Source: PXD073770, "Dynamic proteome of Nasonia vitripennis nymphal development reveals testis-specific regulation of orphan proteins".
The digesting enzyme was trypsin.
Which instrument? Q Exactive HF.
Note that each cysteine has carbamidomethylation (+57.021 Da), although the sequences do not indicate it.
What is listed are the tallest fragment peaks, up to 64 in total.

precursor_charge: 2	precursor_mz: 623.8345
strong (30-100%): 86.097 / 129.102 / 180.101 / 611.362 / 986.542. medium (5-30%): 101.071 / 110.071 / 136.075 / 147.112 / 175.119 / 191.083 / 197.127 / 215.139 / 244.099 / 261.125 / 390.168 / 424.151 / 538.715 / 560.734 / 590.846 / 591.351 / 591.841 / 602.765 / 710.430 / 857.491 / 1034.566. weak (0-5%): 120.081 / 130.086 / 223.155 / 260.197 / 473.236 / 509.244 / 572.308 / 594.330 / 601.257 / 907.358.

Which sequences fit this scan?
LM[+15.9949]EFVPPNKR
Assignment confidence: 0.99
Also possible: n/a

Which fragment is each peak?
175.119 (y1) | 611.362 (y5) | 710.430 (y6) | 857.491 (y7) | 986.542 (y8) | 261.125 (b2) | 390.168 (b3) | 594.330 (y5-17) | 197.127 (b2-64) | 473.236 (b4-64) | 572.308 (b5-64) | 424.151 (internal M[+15.9949]EF) | 86.097 (imm. L/I) | 120.081 (imm. F)